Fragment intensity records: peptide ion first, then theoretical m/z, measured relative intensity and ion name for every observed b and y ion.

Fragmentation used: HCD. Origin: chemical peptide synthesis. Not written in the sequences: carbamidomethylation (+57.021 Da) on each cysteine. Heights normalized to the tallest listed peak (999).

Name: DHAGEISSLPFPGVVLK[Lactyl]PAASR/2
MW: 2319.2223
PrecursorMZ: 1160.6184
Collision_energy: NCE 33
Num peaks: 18
175.119 187 y1
253.093 948 b2
262.151 75 y2
324.130 560 b3
381.152 240 b4
501.278 577 y5
510.194 870 b5
623.278 380 b6
701.394 111 y6
710.310 166 b7
797.342 205 b8
814.478 64 y7
910.427 144 b9
913.547 81 y8
1166.689 408 y11
1410.810 999 y13
1523.894 53 y14
1697.958 182 y16

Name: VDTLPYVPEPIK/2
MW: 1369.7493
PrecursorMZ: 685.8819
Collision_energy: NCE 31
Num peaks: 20
147.113 260 y1
215.103 318 b2
260.197 191 y2
316.150 731 b3
357.250 285 y3
429.234 63 b4
471.768 177 y8++
486.292 579 y4
526.287 2 b5
528.310 25 y9++
583.345 688 y5
682.413 103 y6
689.350 9 b6
788.419 13 b7
845.477 72 y7
942.529 999 y8
1055.614 39 y9
1156.661 23 y10
1224.651 1 b11
1271.688 57 y11

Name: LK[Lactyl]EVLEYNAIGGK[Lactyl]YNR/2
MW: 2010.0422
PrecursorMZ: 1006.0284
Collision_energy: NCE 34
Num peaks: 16
175.119 401 y1
289.162 93 y2
314.207 719 b2
443.250 999 b3
452.225 138 y3
542.318 267 b4
709.363 154 y5
766.384 634 y6
879.468 330 y7
950.505 314 y8
1064.548 456 y9
1227.612 576 y10
1356.654 600 y11
1469.738 591 y12
1568.807 191 y13
1697.849 248 y14

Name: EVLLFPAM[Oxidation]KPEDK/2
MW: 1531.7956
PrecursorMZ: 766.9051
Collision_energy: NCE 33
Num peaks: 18
147.113 70 y1
229.118 720 b2
262.140 87 y2
342.202 762 b3
455.286 161 b4
466.231 229 y8++
488.235 305 y4
539.766 109 y9++
596.308 22 y10++
602.355 12 b5
616.330 98 y5
652.850 31 y11++
763.365 73 y6
834.403 74 y7
931.455 999 y8
1078.524 408 y9
1191.608 121 y10
1304.692 68 y11

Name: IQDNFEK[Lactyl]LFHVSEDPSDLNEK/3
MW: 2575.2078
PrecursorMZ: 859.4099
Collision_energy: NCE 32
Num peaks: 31
147.113 267 y1
242.150 814 b2
276.155 151 y2
357.177 344 b3
390.198 317 y3
401.701 17 y7++
471.220 38 b4
503.282 275 y4
618.288 155 b5
685.315 163 y12++
722.367 53 b11++
802.394 999 y7
815.391 55 y14++
915.449 379 y15++
917.421 81 y8
947.447 61 b7
979.960 92 b16++
979.971 92 y16++
1037.474 21 b17++
1053.505 9 y17++
1060.531 92 b8
1110.526 181 y18++
1133.496 467 y10
1151.037 133 b19++
1168.040 501 y19++
1215.558 49 b20++
1232.069 11 y20++
1232.564 140 y11
1369.623 196 y12
1516.691 115 y13
1629.776 37 y14

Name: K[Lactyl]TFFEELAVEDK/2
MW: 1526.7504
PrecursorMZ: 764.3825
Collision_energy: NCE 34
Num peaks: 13
147.113 999 y1
262.140 112 y2
302.171 341 b2
391.182 145 y3
449.239 186 b3
490.251 242 y4
561.288 193 y5
674.372 108 y6
803.415 166 y7
932.457 269 y8
1079.526 321 y9
1226.594 243 y10
1327.642 165 y11

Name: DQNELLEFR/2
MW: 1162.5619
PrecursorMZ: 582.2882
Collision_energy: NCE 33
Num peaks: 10
175.119 146 y1
244.093 999 b2
322.187 135 y2
339.203 17 y5++
358.136 25 b3
451.230 98 y3
564.314 136 y4
677.398 134 y5
806.441 89 y6
920.484 274 y7

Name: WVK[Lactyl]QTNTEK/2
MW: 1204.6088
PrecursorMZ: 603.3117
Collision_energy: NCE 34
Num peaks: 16
147.113 100 y1
276.155 44 y2
286.155 107 b2
377.203 84 y3
460.738 66 y7++
465.738 20 b7++
486.271 92 b3
491.246 114 y4
510.272 24 y8++
592.294 293 y5
614.330 6 b4
715.377 8 b5
720.352 278 y6
920.468 999 y7
930.468 23 b7
1019.537 361 y8